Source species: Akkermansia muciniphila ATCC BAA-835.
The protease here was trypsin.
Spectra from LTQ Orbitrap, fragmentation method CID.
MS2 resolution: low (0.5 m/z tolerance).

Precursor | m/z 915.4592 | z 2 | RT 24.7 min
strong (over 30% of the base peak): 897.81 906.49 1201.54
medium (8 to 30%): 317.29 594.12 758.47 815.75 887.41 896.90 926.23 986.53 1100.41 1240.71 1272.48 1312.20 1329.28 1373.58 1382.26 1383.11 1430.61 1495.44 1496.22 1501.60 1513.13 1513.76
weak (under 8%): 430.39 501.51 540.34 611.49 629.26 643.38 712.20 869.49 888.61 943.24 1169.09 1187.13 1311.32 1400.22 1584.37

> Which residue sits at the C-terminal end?
Arginine, R.

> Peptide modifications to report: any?
No.

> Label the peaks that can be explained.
{"317.29": "y3", "430.39": "y4", "501.51": "y5", "540.34": "b6-H2O", "629.26": "b7", "643.38": "y7", "712.20": "b8-H2O", "758.47": "y8", "815.75": "y17++", "869.49": "y9-H2O", "887.41": "y9", "888.61": "y9 iso1", "906.49": "precursor-H2O++", "926.23": "b10-NH3", "943.24": "b10", "986.53": "y10", "1100.41": "y11", "1201.54": "y12", "1272.48": "y13", "1311.32": "b14-H2O", "1329.28": "b14", "1373.58": "y14", "1430.61": "y15", "1495.44": "b16-H2O", "1501.60": "y16", "1513.76": "b16"}

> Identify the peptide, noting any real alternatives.
QAEAGTATNVEDAAAIAAR - 0.98

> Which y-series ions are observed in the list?
y3, y4, y5, y7, y8, y9, y10, y11, y12, y13, y14, y15, y16 and y17.